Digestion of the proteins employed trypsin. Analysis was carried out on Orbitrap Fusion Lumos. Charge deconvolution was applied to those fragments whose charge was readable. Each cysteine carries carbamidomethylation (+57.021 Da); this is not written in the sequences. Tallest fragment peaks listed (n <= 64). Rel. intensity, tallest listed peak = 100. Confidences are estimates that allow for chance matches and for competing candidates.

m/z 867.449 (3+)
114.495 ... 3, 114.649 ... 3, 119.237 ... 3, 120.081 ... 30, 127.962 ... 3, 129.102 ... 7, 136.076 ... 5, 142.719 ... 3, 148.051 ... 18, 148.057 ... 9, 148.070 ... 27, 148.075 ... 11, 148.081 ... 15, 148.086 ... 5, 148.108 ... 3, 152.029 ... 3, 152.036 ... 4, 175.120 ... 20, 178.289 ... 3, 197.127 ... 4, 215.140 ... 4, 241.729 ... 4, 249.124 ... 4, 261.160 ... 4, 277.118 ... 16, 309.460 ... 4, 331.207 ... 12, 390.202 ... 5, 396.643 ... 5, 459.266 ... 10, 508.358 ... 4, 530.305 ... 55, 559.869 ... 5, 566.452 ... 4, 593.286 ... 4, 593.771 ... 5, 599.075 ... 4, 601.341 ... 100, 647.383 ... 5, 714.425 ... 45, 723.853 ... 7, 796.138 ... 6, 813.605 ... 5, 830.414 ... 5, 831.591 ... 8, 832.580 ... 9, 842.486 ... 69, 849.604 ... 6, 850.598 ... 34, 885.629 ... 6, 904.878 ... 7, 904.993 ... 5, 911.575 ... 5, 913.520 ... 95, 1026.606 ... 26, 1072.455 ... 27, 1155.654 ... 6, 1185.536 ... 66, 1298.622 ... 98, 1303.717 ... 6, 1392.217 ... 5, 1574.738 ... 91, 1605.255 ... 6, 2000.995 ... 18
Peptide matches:
1. GEEVSRPSDDILFEIAQLAAQGVR - 99%
Chemical formula: C112H182N32O39
Calculated monoisotopic mass: 2599.3242 Da
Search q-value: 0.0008
Measured neutral mass: 2599.325 Da
Order not fixed by the main ion series: G1-D10, G22-V23
Peak labels: {"601.341": "y(6)", "1298.622": "b(12)", "913.520": "y(9)", "1574.738": "b(14)", "842.486": "y(8)", "1185.536": "b(11)", "530.305": "y(5)", "714.425": "y(7)", "120.081": "immonium F", "1072.455": "b(10)", "1026.606": "y(10)", "175.120": "y(1)", "277.118": "int. FE", "331.207": "y(3)", "459.266": "y(4)", "1155.654": "y(11)", "390.202": "int. LFE", "261.160": "int. LF", "249.124": "int. FE-CO"}